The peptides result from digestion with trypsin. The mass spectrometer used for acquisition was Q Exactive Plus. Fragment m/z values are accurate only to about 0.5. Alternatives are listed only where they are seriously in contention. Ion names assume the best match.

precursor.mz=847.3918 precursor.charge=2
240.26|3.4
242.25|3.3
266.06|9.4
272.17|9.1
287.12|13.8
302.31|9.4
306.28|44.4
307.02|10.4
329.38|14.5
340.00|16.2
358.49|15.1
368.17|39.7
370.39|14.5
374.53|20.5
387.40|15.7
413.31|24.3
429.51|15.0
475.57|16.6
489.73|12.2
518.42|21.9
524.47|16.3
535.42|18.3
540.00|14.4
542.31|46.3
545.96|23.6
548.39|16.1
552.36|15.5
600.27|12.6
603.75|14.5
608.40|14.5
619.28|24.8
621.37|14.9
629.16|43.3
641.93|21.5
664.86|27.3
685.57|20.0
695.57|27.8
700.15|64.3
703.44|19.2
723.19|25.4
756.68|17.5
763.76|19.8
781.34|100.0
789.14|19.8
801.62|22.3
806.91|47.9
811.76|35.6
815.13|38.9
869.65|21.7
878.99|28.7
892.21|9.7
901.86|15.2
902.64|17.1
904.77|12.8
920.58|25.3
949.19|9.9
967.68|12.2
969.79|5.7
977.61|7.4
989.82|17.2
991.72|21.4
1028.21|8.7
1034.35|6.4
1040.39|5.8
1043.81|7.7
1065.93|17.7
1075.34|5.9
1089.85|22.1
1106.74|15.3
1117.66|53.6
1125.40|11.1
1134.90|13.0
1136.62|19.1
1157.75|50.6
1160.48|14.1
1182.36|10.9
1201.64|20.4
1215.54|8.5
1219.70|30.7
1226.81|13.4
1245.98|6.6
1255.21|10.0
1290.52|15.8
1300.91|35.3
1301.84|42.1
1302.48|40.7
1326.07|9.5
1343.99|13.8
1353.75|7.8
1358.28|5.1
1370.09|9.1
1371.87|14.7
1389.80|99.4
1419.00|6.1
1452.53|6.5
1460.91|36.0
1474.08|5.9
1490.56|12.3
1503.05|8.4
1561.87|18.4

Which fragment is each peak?
y5 (475.57) | y7 (703.44) | b6 (619.28) | b9 (920.58) | b10 (991.72) | b11 (1106.74) | b12 (1219.70) | b13 (1290.52) | b14 (1389.80) | b15 (1460.91) | b16 (1561.87) | y4-17 (387.40) | y7-18 (685.57) | y9-18 (869.65) | b9-18 (902.64) | b12-18 (1201.64) | b14-18 (1371.87)

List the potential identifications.
SGETEDSTIADIAVATN (99%)

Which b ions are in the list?
b6, b9, b10, b11, b12, b13, b14, b15 and b16.

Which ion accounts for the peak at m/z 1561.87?
Assignment for m/z 1561.87: b16, i.e. the first 16 residues (SGETEDSTIADIAVAT), charge 1+.

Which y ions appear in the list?
y5 and y7.